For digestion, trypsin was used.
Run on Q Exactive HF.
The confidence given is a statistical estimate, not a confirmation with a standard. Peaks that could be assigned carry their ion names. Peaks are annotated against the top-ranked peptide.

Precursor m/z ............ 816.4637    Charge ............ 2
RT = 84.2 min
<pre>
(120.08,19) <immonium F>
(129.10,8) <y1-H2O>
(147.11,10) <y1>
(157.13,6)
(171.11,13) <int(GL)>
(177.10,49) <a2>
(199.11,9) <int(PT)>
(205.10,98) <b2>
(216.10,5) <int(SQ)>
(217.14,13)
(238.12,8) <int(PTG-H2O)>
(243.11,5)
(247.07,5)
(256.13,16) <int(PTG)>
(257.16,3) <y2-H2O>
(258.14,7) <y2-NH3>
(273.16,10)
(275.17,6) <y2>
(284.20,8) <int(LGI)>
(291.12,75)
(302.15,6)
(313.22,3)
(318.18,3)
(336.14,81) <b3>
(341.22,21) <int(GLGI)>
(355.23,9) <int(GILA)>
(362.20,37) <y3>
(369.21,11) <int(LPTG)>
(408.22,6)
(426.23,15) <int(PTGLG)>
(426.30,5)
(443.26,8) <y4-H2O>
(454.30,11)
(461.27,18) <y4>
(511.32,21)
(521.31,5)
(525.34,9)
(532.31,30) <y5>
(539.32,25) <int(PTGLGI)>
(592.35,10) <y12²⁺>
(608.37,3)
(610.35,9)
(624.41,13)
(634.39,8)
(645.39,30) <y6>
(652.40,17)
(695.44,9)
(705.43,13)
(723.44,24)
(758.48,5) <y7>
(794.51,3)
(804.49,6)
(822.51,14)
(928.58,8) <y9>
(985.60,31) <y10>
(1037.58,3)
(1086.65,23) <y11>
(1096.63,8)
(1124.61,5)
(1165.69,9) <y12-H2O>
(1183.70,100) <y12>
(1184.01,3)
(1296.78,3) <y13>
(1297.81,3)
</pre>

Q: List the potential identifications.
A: GFMLPTGLGILAVSQK (near certain, 99%)

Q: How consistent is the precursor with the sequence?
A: The theoretical m/z is 816.4631, which gives an error of +0.7 ppm.

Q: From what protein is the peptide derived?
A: Serine--glyoxylate aminotransferase (SAMN04488557_3114, A0A1I7NRR5, Hyphomicrobium facile), residues 197 to 212 (not unique: other genes encoding it, 1).